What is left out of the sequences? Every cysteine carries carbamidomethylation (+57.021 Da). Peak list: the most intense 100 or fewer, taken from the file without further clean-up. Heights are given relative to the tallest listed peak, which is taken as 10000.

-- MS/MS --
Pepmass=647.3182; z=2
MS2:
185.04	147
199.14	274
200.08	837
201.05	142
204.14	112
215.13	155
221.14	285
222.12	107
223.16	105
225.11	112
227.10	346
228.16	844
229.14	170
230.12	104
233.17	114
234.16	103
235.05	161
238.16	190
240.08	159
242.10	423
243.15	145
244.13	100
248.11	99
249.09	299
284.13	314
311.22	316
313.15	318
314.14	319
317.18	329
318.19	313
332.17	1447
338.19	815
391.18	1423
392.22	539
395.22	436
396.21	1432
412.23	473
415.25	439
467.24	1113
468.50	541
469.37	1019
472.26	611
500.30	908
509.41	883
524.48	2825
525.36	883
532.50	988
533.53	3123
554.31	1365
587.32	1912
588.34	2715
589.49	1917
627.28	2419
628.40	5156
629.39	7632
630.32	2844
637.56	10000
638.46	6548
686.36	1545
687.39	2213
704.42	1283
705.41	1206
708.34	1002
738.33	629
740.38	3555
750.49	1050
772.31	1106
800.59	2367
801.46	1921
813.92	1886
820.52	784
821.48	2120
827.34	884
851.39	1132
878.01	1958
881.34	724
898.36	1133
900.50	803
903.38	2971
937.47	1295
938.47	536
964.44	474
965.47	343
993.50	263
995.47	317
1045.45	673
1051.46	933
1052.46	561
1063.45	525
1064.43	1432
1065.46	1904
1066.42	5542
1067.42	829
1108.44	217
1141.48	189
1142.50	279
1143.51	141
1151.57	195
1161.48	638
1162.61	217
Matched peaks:
m/z 200.08: a2
m/z 228.16: b2
m/z 314.14: y5²⁺
m/z 391.18: b3
m/z 392.22: b3 M+1
m/z 396.21: y3
m/z 467.24: y4
m/z 533.53: y8²⁺
m/z 554.31: b4
m/z 627.28: y5
m/z 740.38: y6
m/z 827.34: b6
m/z 881.34: b7-NH3
m/z 898.36: b7
m/z 903.38: y7
m/z 995.47: b8
m/z 1066.42: y8
m/z 1067.42: y8 M+1
Potential peptides:
1. NIYYLCAPNR[+10.0083] (99%)
Molecular formula: C51[13C]6H86N12[15N]4O16S
Precursor mass error: +0.6 ppm
Explained intensity: 25%
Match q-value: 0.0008
Source protein: Heat shock protein 75 kDa, mitochondrial (TRAP1, Q12931)
Organism: Homo sapiens
Measured neutral mass: 1292.622 Da

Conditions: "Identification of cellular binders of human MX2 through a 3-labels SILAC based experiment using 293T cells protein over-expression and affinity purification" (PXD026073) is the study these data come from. The sample is from Homo sapiens. Experimental condition: strain: 293T; material: cell lysate; extract: streptavidin affinity purification. Proteins were proteolysed with trypsin. For these measurements the instrument was LTQ Orbitrap Velos. The fragment scans are low resolution (about ±0.5 m/z).